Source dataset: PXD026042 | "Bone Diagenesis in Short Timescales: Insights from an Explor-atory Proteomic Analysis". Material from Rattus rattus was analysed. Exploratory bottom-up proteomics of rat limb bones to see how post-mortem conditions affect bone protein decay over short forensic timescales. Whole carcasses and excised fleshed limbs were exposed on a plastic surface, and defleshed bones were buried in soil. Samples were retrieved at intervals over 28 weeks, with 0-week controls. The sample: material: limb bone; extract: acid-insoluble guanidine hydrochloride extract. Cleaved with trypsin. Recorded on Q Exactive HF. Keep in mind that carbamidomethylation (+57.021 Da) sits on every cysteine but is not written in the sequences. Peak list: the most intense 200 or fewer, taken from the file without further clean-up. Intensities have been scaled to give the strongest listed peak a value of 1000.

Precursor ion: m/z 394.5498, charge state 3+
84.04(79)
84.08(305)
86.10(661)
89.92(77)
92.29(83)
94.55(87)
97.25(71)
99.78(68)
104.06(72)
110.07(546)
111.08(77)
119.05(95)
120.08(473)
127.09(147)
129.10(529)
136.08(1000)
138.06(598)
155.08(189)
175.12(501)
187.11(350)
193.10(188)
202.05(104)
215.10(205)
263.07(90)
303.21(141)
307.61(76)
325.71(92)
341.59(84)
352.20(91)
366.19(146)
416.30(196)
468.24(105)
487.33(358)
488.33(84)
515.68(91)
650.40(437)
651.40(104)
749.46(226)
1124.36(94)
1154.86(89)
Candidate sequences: {"AM(+15.99)DVVYALKR": 0.99}
Chemical formula: C52H88N14O15S; Monoisotopic mass: 1180.6274 Da; Mass error: +0.1 ppm; Matched intensity: 55%; Backbone bonds with an ion: 6 of 9; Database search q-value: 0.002; Source protein: Histone H4 (H4c2, P62804); Neutral mass: 1180.628 Da; Residues the ladder does not order: A1-V4
Matched peaks: 136.08 imm(Y); 86.10 imm(L/I); 175.12 y1; 650.40 y5; 487.33 y4; 187.11 internal-DV-CO; 84.08 imm(K-NH3); 749.46 y6; 215.10 internal-DV; 416.30 y3; 155.08 b2-CH4SO; 303.21 y2; 468.24 b5-CH4SO; 651.40 y5 13C; 325.71 y5++; 263.07 internal-M(+15.99)D